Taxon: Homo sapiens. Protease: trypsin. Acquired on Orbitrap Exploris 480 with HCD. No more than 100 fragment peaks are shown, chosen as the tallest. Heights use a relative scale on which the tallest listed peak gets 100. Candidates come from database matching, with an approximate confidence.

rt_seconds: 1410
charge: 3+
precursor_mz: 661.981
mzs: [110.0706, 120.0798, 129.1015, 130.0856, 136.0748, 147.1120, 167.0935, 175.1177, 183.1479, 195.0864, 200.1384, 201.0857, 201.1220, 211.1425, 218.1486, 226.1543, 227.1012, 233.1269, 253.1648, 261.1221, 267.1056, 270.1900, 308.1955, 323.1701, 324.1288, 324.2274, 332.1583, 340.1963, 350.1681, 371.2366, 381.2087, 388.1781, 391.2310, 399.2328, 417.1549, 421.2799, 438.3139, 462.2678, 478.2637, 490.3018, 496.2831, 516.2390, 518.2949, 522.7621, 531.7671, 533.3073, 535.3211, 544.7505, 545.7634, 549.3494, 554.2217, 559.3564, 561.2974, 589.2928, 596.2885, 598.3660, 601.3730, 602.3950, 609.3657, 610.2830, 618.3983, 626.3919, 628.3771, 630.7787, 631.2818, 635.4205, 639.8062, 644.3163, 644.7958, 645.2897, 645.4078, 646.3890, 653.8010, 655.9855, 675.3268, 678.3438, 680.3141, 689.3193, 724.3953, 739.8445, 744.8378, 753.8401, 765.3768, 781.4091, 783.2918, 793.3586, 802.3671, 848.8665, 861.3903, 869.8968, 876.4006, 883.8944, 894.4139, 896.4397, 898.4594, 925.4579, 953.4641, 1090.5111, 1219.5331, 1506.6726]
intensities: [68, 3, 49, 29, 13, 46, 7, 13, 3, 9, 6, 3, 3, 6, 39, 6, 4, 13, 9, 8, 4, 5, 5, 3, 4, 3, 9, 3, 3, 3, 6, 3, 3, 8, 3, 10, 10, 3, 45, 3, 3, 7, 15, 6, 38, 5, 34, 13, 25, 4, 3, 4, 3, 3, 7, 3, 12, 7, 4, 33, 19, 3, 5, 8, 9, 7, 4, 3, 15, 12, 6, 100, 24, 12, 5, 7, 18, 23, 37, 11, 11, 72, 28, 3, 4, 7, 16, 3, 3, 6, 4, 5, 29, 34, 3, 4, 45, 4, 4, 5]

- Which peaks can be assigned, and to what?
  {"147.11": "y1", "218.15": "y2", "381.21": "y3", "478.26": "y4", "678.34": "y6", "765.38": "y7", "894.41": "y8", "516.24": "y9²⁺", "544.75": "y10²⁺", "630.78": "y12²⁺", "744.84": "y14²⁺", "793.36": "y15²⁺", "270.19": "b2", "399.23": "b3", "496.28": "b4", "609.37": "b5", "724.40": "b6", "781.41": "b7", "896.44": "b8", "953.46": "b9", "1090.51": "b10", "545.76": "b10²⁺", "610.28": "b11²⁺", "653.80": "b12²⁺", "689.32": "b13²⁺", "1506.67": "b14", "753.84": "b14²⁺", "802.37": "b15²⁺", "883.89": "b16²⁺", "129.10": "y1-H2O", "130.09": "y1-NH3", "200.14": "y2-H2O", "201.12": "y2-NH3", "589.29": "y5-H2O", "876.40": "y8-H2O", "848.87": "y16-H2O²⁺", "253.16": "b2-NH3", "644.80": "b12-H2O²⁺", "645.29": "b12-NH3²⁺", "680.31": "b13-H2O²⁺", "371.24": "a3", "655.99": "p-H2O³⁺", "167.09": "int GH-CO", "183.15": "int PL-CO", "195.09": "int GH", "201.09": "int AE", "211.14": "int PL", "227.10": "int EP", "233.13": "int PY-CO", "261.12": "int PY", "267.11": "int HE", "324.13": "int GHE", "332.16": "int PYA", "110.07": "Imm-H", "136.07": "Imm-Y", "631.28": "y12²⁺ iso1"}

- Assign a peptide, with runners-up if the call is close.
  #1 LREPLDGDGHESAEPYAK, probability 99%

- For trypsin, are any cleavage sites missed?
  n = 1; after R2.